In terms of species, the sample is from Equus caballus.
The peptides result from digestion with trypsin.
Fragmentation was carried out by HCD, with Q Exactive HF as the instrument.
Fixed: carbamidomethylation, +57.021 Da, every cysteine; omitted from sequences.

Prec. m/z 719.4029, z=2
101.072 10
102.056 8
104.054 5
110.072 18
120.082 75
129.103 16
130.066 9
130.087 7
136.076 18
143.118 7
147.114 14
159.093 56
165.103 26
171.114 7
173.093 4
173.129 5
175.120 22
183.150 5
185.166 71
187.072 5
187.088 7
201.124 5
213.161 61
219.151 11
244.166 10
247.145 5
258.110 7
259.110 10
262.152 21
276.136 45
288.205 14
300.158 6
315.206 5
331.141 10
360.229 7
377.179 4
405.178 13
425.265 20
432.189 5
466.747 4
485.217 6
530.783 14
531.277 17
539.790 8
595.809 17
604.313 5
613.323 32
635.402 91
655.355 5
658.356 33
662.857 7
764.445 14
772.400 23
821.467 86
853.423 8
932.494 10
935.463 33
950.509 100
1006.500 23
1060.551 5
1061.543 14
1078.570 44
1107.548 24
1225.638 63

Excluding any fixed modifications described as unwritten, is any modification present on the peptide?
Negative.

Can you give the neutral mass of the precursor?
1436.791 Da [(m/z − 1.00728) × 2].

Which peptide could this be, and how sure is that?
LVFQEGEPIHLR [99%]

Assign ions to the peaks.
175.120 [y1]; 288.205 [y2]; 425.265 [y3]; 635.402 [y5]; 764.445 [y6]; 821.467 [y7]; 950.509 [y8]; 1078.570 [y9]; 539.790 [y9^2]; 1225.638 [y10]; 613.323 [y10^2]; 662.857 [y11^2]; 213.161 [b2]; 360.229 [b3]; 932.494 [y8-H2O]; 1060.551 [y9-H2O]; 1061.543 [y9-NH3]; 530.783 [y9-H2O^2]; 531.277 [y9-NH3^2]; 604.313 [y10-H2O^2]; 185.166 [a2]; 187.072 [int EG]; 219.151 [int VF-CO]; 247.145 [int VF]; 258.110 [int QE]; 276.136 [int FQ]; 405.178 [int FQE]; 101.072 [immonium Q]; 102.056 [immonium E]; 110.072 [immonium H]; 120.082 [immonium F]

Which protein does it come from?
Ig-like domain-containing protein (LOC102150150, A0A3Q2H088), residues 140 to 151; it is shared, with other genes numbering 2.